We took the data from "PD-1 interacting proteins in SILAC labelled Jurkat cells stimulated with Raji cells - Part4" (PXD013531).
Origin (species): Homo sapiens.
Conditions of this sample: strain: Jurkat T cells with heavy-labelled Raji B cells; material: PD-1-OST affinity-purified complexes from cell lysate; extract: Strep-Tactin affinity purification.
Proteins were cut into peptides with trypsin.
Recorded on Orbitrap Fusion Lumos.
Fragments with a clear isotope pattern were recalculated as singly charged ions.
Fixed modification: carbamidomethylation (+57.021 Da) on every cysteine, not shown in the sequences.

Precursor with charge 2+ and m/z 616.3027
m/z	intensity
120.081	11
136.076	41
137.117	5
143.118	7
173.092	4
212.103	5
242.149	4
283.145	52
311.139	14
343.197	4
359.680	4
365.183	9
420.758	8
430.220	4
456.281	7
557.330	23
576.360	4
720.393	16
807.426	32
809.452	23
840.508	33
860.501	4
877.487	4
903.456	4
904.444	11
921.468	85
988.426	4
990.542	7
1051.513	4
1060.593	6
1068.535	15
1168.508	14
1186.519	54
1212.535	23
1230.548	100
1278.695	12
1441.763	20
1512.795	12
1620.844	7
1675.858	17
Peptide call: YFNSYTLTGR[+10.0083] (prob. 99%)
Precursor mass error: -0.0 ppm
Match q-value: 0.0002
From protein: ATP synthase F(0) complex subunit k, mitochondrial (ATP5MK, Q96IX5)
Measured neutral mass: 1230.591 Da
Stretches of unproven order: G9-R10
Marked peaks: Imm-F 120.081 | Imm-Y 136.076 | y2 242.149 | a2 283.145 | b2 311.139 | y3 343.197 | y4 456.281 | y5 557.330 | y6 720.393 | y7 807.426 | y8-H2O 903.456 | y8-NH3 904.444 | y8 921.468 | y9-NH3 1051.513 | y9 1068.535